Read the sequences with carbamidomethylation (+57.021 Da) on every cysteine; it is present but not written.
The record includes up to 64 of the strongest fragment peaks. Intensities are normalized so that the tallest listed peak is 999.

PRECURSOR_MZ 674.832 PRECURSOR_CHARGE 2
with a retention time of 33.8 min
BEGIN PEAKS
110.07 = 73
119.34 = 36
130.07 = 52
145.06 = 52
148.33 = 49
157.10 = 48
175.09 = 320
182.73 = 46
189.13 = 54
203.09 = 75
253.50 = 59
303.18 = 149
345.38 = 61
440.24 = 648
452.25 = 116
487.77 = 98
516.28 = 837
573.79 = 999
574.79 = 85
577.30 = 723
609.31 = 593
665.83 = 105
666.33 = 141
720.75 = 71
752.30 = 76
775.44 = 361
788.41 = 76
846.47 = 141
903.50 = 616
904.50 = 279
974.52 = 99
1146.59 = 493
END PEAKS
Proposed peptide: MAN(+0.98)GAGAVVHHQR
Probability correct: 99%
Could also be: none found
Modified residues: deamidation on N3 | Chemical formula: C55H89N21O17S | Intensity explained: 78% | Cleavages seen: 10 of 12 | From protein: Epsin-3 (EPN3, Q9H201) | Protein positions: 266-278 | Species: Homo sapiens | Observed mass: 1347.649 Da
Fragment matches: 303.18 y2 | 440.24 y3 | 577.30 y4 | 775.44 y6 | 846.47 y7 | 452.25 y8^2 | 974.52 y9 | 487.77 y9^2 | 516.28 y10^2 | 1146.59 y11 | 573.79 y11^2 | 609.31 y12^2 | 203.09 b2 | 175.09 a2 | 665.83 p-H2O^2 | 110.07 Imm-H | 666.33 p-H2O^2 iso1

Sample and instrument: This one is from Homo sapiens. The fragments were produced by HCD.